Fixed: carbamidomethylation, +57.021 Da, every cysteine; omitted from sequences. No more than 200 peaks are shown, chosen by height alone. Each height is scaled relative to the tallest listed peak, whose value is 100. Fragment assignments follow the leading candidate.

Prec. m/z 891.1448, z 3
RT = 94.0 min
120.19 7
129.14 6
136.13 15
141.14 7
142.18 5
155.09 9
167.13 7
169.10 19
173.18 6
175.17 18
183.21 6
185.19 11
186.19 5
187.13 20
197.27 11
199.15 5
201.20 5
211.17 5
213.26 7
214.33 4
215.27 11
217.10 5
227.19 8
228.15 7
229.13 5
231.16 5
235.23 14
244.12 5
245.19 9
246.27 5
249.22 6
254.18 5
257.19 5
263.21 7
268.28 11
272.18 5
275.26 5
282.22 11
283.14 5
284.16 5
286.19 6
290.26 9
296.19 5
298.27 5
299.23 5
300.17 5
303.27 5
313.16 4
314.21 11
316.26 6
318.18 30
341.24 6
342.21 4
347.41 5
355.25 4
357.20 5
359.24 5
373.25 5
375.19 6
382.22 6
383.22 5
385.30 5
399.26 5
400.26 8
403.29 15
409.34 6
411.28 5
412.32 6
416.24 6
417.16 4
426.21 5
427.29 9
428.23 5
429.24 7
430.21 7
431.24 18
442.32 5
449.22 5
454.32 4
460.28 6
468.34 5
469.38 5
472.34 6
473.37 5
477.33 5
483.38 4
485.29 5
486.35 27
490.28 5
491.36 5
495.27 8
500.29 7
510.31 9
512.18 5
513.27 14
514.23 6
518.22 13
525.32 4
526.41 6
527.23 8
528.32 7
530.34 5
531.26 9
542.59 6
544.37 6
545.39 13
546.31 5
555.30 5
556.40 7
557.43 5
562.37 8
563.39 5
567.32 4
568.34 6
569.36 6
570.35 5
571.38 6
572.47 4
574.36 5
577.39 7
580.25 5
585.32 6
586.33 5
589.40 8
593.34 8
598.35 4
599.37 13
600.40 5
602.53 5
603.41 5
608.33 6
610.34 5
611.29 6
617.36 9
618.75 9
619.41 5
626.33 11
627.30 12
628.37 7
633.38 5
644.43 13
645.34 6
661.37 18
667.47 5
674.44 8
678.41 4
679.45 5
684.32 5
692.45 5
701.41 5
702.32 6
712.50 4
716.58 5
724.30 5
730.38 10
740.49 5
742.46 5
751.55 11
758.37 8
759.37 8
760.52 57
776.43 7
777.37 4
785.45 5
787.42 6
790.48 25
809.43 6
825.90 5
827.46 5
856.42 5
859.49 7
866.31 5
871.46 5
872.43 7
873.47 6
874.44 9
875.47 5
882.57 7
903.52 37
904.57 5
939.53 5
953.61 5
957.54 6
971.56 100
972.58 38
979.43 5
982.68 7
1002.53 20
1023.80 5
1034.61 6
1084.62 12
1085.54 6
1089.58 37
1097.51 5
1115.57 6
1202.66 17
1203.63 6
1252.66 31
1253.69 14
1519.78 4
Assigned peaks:
y1+ 175.17
a2+ or b4++ 187.13
b2-H2O+ 197.27
b2+ 215.27
b3-H2O+ 268.28
b3+ 286.19
b4-H2O+ 355.25
b4+ 373.25
y3+ 375.19
y9++ 486.35
b6-H2O+ 513.27
b6-H2O+ isotope 514.23
b6+ 531.26
y5+ 545.39
y5+ isotope 546.31
b7-H2O+ 626.33
b7+ 644.43
b7+ isotope 645.34
y6+ 674.44
b15++ 759.37
y7+ 787.42
y8+ 874.44
y8+ isotope 875.47
b10-H2O+ 939.53
y9-H2O+ 953.61
b10+ 957.54
y9+ 971.56
y9+ isotope 972.58
y10+ 1084.62
y10+ isotope 1085.54
y12+ 1252.66
y12+ isotope 1253.69
Best match: ITASGTLPDTLTTM[Oxidation]PALPSLEGLTVR - secure
Molecular formula: C116H199N29O40S | Mass error: -0.9 ppm | Matched intensity: 26% | Neutral mass: 2670.413 Da

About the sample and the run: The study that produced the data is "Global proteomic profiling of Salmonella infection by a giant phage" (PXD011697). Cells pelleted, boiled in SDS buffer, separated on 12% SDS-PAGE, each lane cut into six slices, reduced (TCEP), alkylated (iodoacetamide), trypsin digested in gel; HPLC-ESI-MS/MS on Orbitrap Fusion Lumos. Sample details: organism: Salmonella enterica serovar Typhimurium; material: cells; medium: M9CA medium with glucose. The proteins underwent trypsin digestion. The instrument used was Orbitrap Fusion Lumos. MS2 resolution: low (0.5 m/z tolerance).